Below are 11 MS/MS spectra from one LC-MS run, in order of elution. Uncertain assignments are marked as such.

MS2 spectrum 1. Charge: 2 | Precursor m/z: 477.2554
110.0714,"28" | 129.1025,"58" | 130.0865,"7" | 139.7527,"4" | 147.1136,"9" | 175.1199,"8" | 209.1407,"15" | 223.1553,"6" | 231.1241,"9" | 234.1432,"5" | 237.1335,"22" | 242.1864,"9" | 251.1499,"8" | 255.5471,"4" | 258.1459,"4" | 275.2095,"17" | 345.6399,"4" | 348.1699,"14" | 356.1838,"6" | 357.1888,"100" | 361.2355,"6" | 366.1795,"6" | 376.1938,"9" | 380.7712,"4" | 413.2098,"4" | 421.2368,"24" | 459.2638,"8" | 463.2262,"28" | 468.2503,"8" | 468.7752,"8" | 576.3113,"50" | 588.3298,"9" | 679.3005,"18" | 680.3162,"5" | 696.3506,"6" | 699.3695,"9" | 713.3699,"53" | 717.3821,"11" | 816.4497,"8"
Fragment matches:
m/z 110.0714: immonium H
m/z 129.1025: y1-H2O
m/z 130.0865: y1-NH3
m/z 147.1136: y1
m/z 209.1407: a2
m/z 237.1335: b2
m/z 275.2095: y2
m/z 348.1699: b3-H2O
m/z 366.1795: b3
m/z 463.2262: b4
m/z 468.2503: parent-H2O++
m/z 588.3298: y5
m/z 679.3005: b6
m/z 699.3695: y6-H2O
m/z 717.3821: y6
m/z 816.4497: y7
Best match: HVEPTDKK 0.99
Error: -1.6 ppm
Cleavages seen: 6 of 7
Organism: Methanococcus maripaludis
Residues the ladder does not order: T5-D6

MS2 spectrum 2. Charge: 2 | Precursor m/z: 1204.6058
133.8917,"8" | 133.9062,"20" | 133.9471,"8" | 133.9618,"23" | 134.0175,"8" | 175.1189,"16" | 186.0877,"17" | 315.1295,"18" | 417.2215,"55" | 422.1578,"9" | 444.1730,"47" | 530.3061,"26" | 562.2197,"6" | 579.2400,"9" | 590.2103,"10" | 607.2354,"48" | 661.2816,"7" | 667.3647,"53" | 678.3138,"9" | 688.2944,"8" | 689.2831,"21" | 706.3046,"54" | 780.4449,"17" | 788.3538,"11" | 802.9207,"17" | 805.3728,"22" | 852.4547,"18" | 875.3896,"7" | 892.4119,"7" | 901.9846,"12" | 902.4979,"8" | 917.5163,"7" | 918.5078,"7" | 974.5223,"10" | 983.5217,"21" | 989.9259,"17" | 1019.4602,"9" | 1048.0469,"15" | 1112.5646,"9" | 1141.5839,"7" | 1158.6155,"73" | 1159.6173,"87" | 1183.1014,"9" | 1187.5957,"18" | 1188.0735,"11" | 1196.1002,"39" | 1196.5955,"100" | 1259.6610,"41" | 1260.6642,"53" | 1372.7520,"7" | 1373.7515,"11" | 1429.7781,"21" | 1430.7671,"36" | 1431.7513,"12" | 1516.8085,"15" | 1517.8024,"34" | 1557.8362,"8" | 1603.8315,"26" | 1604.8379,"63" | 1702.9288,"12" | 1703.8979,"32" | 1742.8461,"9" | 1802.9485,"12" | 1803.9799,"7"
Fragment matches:
m/z 175.1189: y1
m/z 186.0877: b2
m/z 315.1295: b3
m/z 417.2215: y4
m/z 422.1578: internal EEY
m/z 444.1730: b4
m/z 530.3061: y5
m/z 579.2400: a5
m/z 590.2103: b5-NH3
m/z 607.2354: b5
m/z 667.3647: y6
m/z 678.3138: a6
m/z 688.2944: b6-H2O
m/z 689.2831: b6-NH3
m/z 706.3046: b6
m/z 780.4449: y7
m/z 788.3538: b7-NH3
m/z 805.3728: b7
m/z 875.3896: b8-NH3
m/z 892.4119: b8
m/z 917.5163: y8
m/z 974.5223: y9
m/z 1141.5839: y11-NH3
m/z 1158.6155: y11
m/z 1159.6173: y11 isotope
m/z 1196.1002: parent-NH3++
m/z 1196.5955: parent-NH3++ isotope
m/z 1259.6610: y12
m/z 1260.6642: y12 isotope
m/z 1372.7520: y13
m/z 1373.7515: y13 isotope
m/z 1429.7781: y14
m/z 1516.8085: y15
m/z 1603.8315: y16
Best match: NAEEYVVSSGITPSGHIHIGNAR 0.99
Error: +3.7 ppm
Cleavages seen: 18 of 22
Organism: Methanococcus maripaludis
Residues the ladder does not order: N1-A2, P13-S14, G20-A22

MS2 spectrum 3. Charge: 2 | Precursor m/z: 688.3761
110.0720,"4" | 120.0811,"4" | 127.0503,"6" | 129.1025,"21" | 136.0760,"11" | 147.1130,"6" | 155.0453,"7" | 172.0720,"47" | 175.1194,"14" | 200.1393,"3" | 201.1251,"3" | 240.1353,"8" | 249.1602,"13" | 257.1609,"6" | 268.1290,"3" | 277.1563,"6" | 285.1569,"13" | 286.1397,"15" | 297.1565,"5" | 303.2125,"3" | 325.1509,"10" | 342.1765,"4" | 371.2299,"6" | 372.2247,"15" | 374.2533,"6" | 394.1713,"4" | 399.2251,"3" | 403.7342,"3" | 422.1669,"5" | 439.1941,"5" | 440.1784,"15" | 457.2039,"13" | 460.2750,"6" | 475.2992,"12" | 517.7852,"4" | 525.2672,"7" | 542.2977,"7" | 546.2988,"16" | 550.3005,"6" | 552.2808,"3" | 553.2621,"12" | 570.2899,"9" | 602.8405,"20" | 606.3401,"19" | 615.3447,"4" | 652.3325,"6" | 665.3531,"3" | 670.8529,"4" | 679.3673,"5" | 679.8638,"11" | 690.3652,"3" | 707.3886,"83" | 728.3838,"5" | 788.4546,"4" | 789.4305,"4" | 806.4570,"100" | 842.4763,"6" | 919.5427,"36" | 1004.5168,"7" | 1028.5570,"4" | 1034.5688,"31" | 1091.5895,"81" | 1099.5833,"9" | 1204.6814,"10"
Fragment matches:
m/z 155.0453: b2-NH3
m/z 172.0720: b2
m/z 175.1194: y1
m/z 200.1393: internal AK
m/z 201.1251: internal VT
m/z 257.1609: a3
m/z 268.1290: b3-NH3
m/z 285.1569: b3
m/z 286.1397: internal LGD
m/z 303.2125: y2
m/z 325.1509: b4-NH3
m/z 342.1765: b4
m/z 374.2533: y3
m/z 399.2251: internal LGDI
m/z 403.7342: y7++
m/z 439.1941: b5-H2O
m/z 440.1784: b5-NH3
m/z 457.2039: b5
m/z 460.2750: y8++
m/z 475.2992: y4
m/z 517.7852: y9++
m/z 542.2977: a6
m/z 546.2988: y10++
m/z 552.2808: b6-H2O
m/z 553.2621: b6-NH3
m/z 570.2899: b6
m/z 602.8405: y11++
m/z 606.3401: y5
m/z 652.3325: b7-NH3
m/z 679.3673: parent-H2O++
m/z 679.8638: parent-NH3++
m/z 690.3652: y6-NH3
m/z 707.3886: y6
m/z 789.4305: y7-NH3
m/z 806.4570: y7
m/z 919.5427: y8
m/z 1034.5688: y9
m/z 1091.5895: y10
m/z 1204.6814: y11
Best match: GNLGDIVTMTAKR 0.99
Error: +6.3 ppm
Cleavages seen: 11 of 12
Organism: Methanococcus maripaludis
Residues the ladder does not order: G1-N2

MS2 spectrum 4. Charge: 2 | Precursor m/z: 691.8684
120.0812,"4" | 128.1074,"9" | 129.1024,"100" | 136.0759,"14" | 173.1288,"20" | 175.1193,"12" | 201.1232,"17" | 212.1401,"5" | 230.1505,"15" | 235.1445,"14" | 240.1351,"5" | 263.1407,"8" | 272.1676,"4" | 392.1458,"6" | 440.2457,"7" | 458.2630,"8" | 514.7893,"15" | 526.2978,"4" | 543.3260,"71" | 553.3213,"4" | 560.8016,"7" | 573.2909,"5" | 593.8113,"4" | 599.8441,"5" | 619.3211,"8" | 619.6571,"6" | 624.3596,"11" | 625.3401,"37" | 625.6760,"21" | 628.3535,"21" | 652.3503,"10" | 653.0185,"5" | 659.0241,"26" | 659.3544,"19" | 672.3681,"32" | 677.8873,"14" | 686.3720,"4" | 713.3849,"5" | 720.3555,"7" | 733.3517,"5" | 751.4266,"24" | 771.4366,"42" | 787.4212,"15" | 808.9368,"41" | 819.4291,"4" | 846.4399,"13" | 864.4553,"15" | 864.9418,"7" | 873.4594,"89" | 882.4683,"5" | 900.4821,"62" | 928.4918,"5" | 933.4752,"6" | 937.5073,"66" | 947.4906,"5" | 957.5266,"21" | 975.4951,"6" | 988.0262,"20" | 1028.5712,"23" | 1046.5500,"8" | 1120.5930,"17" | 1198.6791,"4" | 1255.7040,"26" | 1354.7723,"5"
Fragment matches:
m/z 136.0759: immonium Y
m/z 175.1193: y1
m/z 235.1445: a2
m/z 263.1407: b2
m/z 553.3213: y4
m/z 560.8016: y9++
m/z 624.3596: y5
m/z 787.4212: y6
m/z 957.5266: y8
m/z 1120.5930: y9
Best match: VYYGLYALQHR 0.90
Error: +5.8 ppm
Cleavages seen: 6 of 10
Organism: Methanococcus maripaludis
Residues the ladder does not order: V1-Y2, G4-L5, L8-H10
Probable second peptide in the scan: VTKEDFVGGLKEVEPSALR, 3+, precursor 692.05. Ions: b2 201.1232, b4 458.2630, y5 543.3260, b5 573.2909, y6 672.3681, b6 720.3555, y7 771.4366, b7 819.4291, y8 900.4821, b9 933.4752, y9 1028.5712, b10 1046.5500, y11 1198.6791, y12 1255.7040, y13 1354.7723

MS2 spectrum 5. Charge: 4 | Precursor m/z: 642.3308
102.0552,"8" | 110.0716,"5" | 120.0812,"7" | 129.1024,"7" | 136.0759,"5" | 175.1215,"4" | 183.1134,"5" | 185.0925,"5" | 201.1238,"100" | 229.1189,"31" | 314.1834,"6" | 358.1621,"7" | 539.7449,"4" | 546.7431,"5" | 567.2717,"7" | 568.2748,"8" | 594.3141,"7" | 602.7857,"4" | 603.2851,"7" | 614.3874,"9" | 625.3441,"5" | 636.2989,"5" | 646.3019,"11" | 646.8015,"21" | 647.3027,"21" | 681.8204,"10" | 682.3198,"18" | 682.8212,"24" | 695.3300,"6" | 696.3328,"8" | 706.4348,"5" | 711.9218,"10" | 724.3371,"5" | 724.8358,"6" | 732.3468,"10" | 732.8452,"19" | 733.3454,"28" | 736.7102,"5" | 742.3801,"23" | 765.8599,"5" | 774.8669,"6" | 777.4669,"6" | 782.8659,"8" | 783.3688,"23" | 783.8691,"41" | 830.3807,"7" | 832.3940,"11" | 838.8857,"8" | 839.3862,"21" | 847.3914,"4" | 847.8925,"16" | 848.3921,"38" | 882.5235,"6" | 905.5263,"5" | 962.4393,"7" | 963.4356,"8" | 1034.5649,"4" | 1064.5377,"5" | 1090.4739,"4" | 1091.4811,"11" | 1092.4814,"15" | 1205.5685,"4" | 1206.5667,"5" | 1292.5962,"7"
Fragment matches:
m/z 102.0552: immonium E
m/z 110.0716: immonium H
m/z 120.0812: immonium F
m/z 129.1024: y1-H2O
m/z 706.4348: y6
m/z 742.3801: y20+++
m/z 777.4669: y7
m/z 905.5263: y8
m/z 1034.5649: y9
m/z 1064.5377: y19++
Best match: GGVGAPGDVLNHEDTLEQAFNIGKK 0.90
Error: +4.6 ppm
Cleavages seen: 6 of 24
Organism: Methanococcus maripaludis
Residues the ladder does not order: G1-A5, G7-L16, F20-K25
Probable second peptide in the scan: DLETTASIEEHQFMNR, 3+, precursor 640.97. Ions: y1 175.1215, b2 229.1189, b3 358.1621, y4 567.2717, y5 695.3300, y6 832.3940, y8 1090.4739

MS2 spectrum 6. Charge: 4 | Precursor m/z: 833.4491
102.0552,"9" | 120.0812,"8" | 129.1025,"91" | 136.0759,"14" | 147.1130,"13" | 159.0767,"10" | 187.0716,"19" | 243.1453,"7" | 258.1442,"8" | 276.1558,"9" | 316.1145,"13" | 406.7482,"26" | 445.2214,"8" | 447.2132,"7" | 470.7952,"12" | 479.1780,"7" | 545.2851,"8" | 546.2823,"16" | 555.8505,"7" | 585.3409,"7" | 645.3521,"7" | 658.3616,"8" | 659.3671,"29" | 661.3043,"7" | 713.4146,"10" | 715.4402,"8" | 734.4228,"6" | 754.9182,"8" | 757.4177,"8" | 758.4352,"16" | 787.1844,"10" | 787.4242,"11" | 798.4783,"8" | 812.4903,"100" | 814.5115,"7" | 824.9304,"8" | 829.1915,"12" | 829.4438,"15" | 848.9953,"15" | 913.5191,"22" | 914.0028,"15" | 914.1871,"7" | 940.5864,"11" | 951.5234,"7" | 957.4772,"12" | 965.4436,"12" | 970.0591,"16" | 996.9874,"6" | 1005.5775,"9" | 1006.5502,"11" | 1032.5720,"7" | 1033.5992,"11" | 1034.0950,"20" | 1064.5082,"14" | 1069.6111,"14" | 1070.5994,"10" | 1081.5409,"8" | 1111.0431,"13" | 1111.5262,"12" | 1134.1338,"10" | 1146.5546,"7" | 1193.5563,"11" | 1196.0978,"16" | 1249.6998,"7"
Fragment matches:
m/z 102.0552: immonium E
m/z 129.1025: y1-H2O
m/z 136.0759: immonium Y
m/z 147.1130: y1
m/z 159.0767: a2
m/z 187.0716: b2
m/z 243.1453: internal NK
m/z 258.1442: y2-H2O
m/z 276.1558: y2
m/z 316.1145: b3
m/z 406.7482: y8++
m/z 470.7952: y9++
m/z 479.1780: b4
m/z 555.8505: y11++
m/z 661.3043: b12++
m/z 713.4146: y21+++
m/z 715.4402: y7
m/z 734.4228: y14++
m/z 798.4783: y15++
m/z 812.4903: y8
m/z 829.1915: parent-NH3++++
m/z 829.4438: parent-NH3++++ isotope
m/z 848.9953: y16++
m/z 913.5191: y17++
m/z 940.5864: y9
m/z 951.5234: y27+++
m/z 965.4436: b8
m/z 970.0591: y18++
m/z 996.9874: b18++
m/z 1005.5775: y19++
m/z 1034.0950: y20++
m/z 1064.5082: b9
m/z 1069.6111: y21++
m/z 1111.0431: b20++
m/z 1134.1338: y22++
m/z 1146.5546: b21++
m/z 1193.5563: b10
m/z 1196.0978: b22++
Best match: GEEYLNKMVEAGALETKEIDAVKPGLGLVEK 0.99
Error: +7.3 ppm
Cleavages seen: 21 of 30
Organism: Methanococcus maripaludis
Residues the ladder does not order: G1-E2, L5-M8, I19-D20, G25-V29

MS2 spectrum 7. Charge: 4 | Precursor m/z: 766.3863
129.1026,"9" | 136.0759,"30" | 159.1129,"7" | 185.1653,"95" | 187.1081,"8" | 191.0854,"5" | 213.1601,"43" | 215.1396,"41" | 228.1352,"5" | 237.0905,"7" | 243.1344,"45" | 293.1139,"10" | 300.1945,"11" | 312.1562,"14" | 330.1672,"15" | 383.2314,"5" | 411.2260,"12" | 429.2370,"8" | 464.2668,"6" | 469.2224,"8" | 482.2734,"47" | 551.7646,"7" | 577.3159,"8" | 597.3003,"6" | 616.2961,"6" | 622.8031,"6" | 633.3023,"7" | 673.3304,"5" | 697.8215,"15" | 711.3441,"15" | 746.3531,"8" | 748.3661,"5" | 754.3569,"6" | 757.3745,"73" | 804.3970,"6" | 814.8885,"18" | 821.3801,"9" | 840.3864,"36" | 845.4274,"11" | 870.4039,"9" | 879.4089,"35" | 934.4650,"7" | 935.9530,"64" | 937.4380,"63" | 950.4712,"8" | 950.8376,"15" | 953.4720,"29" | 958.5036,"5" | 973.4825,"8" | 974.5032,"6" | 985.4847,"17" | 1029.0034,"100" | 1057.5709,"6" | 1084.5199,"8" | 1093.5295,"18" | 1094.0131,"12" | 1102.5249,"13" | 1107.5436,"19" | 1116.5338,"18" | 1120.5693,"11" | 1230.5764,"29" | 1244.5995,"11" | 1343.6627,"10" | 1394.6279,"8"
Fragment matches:
m/z 129.1026: y1-H2O
m/z 136.0759: immonium Y
m/z 185.1653: a2
m/z 213.1601: b2
m/z 300.1945: b3
m/z 464.2668: y4-H2O
m/z 482.2734: y4
m/z 597.3003: y5
m/z 711.3441: y6
m/z 840.3864: y7
m/z 953.4720: y8
m/z 958.5036: b9
m/z 1057.5709: b10
m/z 1116.5338: y9
m/z 1230.5764: y10
m/z 1343.6627: y11
Best match: IVSMGNKIDVQEYELLNYLENDPHTK 0.90
Error: +3.1 ppm
Cleavages seen: 12 of 25
Organism: Methanococcus maripaludis
Residues the ladder does not order: I1-V2, M4-D9, Q11-L15, P23-K26
Probable second peptide in the scan: IESVLEDPATHGIPSWMFNR, 3+, precursor 767.05. Ions: b2 243.1344, b3 330.1672, b4 429.2370, y7 937.4380, y9 1107.5436, y10 1244.5995

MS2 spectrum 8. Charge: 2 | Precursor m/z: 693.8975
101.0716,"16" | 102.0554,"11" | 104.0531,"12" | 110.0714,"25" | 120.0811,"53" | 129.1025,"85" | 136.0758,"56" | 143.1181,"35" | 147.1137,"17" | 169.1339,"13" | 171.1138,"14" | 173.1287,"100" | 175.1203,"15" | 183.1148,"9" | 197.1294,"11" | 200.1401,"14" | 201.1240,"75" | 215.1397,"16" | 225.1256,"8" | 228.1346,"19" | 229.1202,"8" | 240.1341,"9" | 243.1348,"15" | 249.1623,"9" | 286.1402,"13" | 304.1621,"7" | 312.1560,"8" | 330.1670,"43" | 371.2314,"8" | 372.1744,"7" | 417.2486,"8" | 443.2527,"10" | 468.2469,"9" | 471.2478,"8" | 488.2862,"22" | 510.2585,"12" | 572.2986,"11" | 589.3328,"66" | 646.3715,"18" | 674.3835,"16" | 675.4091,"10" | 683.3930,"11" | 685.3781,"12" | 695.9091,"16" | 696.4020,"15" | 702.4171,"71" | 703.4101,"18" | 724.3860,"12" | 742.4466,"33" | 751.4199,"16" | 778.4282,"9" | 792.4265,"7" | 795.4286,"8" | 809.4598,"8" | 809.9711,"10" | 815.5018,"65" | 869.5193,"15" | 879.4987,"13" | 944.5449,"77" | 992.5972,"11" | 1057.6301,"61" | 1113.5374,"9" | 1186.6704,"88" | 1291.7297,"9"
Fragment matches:
m/z 102.0554: immonium E
m/z 173.1287: a2
m/z 175.1203: y1
m/z 183.1148: b2-H2O
m/z 197.1294: internal IT-H2O
m/z 201.1240: b2
m/z 215.1397: internal IT
m/z 225.1256: internal EL-H2O
m/z 229.1202: internal VE
m/z 243.1348: internal EL
m/z 304.1621: y2
m/z 312.1560: b3-H2O
m/z 330.1670: b3
m/z 417.2486: y3
m/z 443.2527: b4
m/z 471.2478: internal VELE
m/z 488.2862: y4
m/z 572.2986: b5
m/z 589.3328: y5
m/z 685.3781: b6
m/z 702.4171: y6
m/z 815.5018: y7
m/z 944.5449: y8
m/z 1057.6301: y9
m/z 1186.6704: y10
Best match: TVELELITALER 0.99
Error: +2.8 ppm
Cleavages seen: 10 of 11
Residues the ladder does not order: T1-V2

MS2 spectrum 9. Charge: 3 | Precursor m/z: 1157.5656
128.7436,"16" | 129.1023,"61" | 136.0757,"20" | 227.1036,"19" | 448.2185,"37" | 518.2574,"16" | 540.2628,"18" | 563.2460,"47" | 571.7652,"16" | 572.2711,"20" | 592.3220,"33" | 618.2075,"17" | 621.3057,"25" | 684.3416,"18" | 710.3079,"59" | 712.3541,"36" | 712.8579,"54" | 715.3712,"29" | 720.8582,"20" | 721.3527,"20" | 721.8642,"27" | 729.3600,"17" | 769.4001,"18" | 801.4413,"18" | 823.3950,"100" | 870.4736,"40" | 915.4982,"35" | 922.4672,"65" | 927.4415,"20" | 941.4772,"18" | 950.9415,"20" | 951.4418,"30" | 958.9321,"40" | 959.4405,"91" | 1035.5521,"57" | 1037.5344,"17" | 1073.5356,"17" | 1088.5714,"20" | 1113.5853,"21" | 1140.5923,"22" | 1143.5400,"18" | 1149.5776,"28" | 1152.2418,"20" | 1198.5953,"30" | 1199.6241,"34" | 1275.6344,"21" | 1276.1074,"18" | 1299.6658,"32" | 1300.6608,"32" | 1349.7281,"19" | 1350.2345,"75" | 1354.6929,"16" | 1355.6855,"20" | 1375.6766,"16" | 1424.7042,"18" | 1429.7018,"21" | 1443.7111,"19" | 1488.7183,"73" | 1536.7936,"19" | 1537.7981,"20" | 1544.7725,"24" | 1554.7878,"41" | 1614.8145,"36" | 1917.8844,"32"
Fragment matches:
m/z 136.0757: immonium Y
m/z 227.1036: internal PE
m/z 448.2185: y4
m/z 540.2628: b4-H2O
m/z 563.2460: y5
m/z 571.7652: b10++
m/z 572.2711: b10++ isotope
m/z 618.2075: internal PEM[+15.9949]DE
m/z 621.3057: b11++
m/z 710.3079: y6
m/z 712.3541: b13-H2O++
m/z 712.8579: b13-NH3++
m/z 721.3527: b13++
m/z 769.4001: b14-NH3++
m/z 823.3950: y7
m/z 922.4672: y8
m/z 958.9321: y16++
m/z 959.4405: y16++ isotope
m/z 1035.5521: y9
m/z 1198.5953: y10
m/z 1299.6658: y11
m/z 1300.6608: y11 isotope
m/z 1354.6929: b12
m/z 1355.6855: b12 isotope
m/z 1424.7042: b13-NH3
m/z 1536.7936: b14-H2O
m/z 1537.7981: b14-NH3
m/z 1554.7878: b14
Best match: EYKHPAGLMDVLSIPEM[+15.9949]DETYLVLFDESGR 0.90
Error: +9.4 ppm
Cleavages seen: 13 of 29
Organism: Methanococcus maripaludis
Residues the ladder does not order: E1-D10, P15-E19, E27-R30

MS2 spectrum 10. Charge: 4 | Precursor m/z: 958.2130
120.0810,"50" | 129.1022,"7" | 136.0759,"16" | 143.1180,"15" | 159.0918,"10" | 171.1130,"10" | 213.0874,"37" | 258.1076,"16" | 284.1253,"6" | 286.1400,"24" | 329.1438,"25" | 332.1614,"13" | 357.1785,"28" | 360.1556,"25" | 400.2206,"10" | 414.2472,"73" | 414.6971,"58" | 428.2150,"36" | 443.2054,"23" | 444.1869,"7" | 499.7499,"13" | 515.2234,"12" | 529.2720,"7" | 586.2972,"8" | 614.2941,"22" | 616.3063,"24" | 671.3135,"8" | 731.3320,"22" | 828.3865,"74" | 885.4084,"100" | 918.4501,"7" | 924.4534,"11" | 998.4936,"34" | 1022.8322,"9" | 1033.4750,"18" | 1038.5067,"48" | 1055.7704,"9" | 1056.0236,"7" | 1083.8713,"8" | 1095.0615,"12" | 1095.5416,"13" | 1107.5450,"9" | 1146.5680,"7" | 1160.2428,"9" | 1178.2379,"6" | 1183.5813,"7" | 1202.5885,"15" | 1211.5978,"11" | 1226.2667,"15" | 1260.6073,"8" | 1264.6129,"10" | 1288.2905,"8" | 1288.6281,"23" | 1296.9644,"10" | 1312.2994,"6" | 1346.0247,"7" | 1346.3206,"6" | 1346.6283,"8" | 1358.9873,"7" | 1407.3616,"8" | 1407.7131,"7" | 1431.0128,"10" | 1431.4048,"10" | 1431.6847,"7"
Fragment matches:
m/z 129.1022: y1-H2O
m/z 136.0759: immonium Y
m/z 731.3320: y13-NH3++
m/z 918.4501: y8
m/z 924.4534: b16++
m/z 1033.4750: y9
m/z 1038.5067: b18++
m/z 1095.0615: b19++
m/z 1146.5680: y10
m/z 1211.5978: b21-NH3++
m/z 1260.6073: y11
Best match: SLLENPDKPVHEIMDELDIYSMNLDDEDLDLAK 0.60

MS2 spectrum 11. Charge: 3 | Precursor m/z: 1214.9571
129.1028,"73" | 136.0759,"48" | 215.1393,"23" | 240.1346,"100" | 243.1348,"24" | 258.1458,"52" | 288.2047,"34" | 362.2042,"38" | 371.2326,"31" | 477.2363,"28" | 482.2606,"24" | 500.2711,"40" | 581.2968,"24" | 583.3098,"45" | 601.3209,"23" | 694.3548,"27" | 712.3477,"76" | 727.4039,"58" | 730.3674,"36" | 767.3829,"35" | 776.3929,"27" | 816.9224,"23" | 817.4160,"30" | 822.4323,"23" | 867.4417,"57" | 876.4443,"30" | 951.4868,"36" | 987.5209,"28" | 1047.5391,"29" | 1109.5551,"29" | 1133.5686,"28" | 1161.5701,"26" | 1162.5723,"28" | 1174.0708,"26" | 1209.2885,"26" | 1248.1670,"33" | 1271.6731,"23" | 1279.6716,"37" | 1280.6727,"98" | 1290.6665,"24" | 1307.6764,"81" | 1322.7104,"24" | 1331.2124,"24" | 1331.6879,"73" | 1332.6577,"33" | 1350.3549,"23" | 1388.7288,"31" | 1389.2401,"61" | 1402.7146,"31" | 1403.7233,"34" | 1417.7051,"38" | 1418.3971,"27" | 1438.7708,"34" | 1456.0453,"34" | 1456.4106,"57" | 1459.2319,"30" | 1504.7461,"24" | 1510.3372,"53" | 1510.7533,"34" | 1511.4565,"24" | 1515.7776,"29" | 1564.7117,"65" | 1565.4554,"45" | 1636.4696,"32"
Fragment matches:
m/z 288.2047: y2
m/z 371.2326: b3
m/z 581.2968: y10++
m/z 727.4039: b7
m/z 1161.5701: y10
m/z 1162.5723: y10 isotope
m/z 1209.2885: parent-NH3+++
m/z 1331.6879: y12
m/z 1402.7146: y13
m/z 1403.7233: y13 isotope
m/z 1515.7776: y14
Best match: LKEDAGIPEVDEKIMAESATLAGLMDIENVGDLR 0.60

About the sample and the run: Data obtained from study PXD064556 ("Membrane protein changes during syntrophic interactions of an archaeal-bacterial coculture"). The study covers Nitratidesulfovibrio vulgaris str. Hildenborough and Methanococcus maripaludis S2. Protease used: trypsin. Run on Orbitrap Exploris 480, fragmented with HCD.